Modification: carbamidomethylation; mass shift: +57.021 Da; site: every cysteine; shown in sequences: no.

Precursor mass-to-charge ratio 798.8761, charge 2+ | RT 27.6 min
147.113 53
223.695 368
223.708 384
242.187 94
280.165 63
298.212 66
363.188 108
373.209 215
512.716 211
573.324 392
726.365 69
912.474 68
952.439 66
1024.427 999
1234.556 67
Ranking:
1) TGRPHCEADPLSEK, probability 60%
Identified fragments:
m/z 147.113: y1
m/z 363.188: y3
m/z 573.324: y5
m/z 1024.427: b9
m/z 512.716: b9^2
m/z 1234.556: b11

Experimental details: Sampled organism(s): Cajanus cajan. The sample: material: leaf. Proteins were proteolysed with trypsin. Source instrument: Q Exactive HF.